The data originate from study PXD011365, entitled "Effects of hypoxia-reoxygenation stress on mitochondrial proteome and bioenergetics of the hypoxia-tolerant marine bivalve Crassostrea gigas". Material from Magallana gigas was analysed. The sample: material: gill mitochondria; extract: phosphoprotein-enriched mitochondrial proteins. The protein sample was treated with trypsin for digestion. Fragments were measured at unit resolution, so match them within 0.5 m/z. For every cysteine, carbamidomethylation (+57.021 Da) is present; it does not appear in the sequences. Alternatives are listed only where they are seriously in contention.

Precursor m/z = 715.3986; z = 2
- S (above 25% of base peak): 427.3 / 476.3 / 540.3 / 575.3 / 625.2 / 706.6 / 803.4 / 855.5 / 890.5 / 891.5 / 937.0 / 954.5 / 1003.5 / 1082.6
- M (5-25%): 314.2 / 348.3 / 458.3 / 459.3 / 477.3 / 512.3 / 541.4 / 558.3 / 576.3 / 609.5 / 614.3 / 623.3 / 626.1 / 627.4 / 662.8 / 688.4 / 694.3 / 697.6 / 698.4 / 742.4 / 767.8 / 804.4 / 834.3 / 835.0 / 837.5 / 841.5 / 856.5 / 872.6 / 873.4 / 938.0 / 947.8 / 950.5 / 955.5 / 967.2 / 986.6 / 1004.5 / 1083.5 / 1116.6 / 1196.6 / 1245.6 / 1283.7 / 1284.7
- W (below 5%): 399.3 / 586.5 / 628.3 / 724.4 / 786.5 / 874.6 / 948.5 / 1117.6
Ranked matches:
  AIEILSDIVQNSK	firm
Chemical formula: C62H108N16O22 | Calculated mass: 1428.7824 Da | Error: +0.2 ppm | Bonds covered: 11 of 12
Fragment assignments: 348.3 (y3+ +NSK), 476.3 (y4+ +Q), 575.3 (y5+ +V), 688.4 (y6+ +I), 803.4 (y7+ +D), 890.5 (y8+ +S), 1003.5 (y9+ +L), 1116.6 (y10+ +I), 1245.6 (y11+ +E), 623.3 (y11++), 314.2 (b3+ +AIE), 427.3 (b4+ +I), 540.3 (b5+ +L), 627.4 (b6+ +S), 742.4 (b7+ +D), 855.5 (b8+ +I), 954.5 (b9+ +V), 1082.6 (b10+ +Q), 1196.6 (b11+ +N), 1283.7 (b12+ +S), 458.3 (y4-H2O+), 459.3 (y4-NH3+), 558.3 (y5-NH3+), 786.5 (y7-NH3+), 873.4 (y8-NH3+), 986.6 (y9-NH3+), 614.3 (y11-H2O++), 724.4 (b7-H2O+), 837.5 (b8-H2O+), 399.3 (a4+), 512.3 (a5+), 706.6 (parent-H2O++), 477.3 (y4+ iso1), 541.4 (b5+ iso1), 576.3 (y5+ iso1), 628.3 (b6+ iso1), 804.4 (y7+ iso1), 856.5 (b8+ iso1), 874.6 (y8-NH3+ iso1), 891.5 (y8+ iso1), 955.5 (b9+ iso1), 1004.5 (y9+ iso1), 1083.5 (b10+ iso1), 1117.6 (y10+ iso1), 1284.7 (b12+ iso1)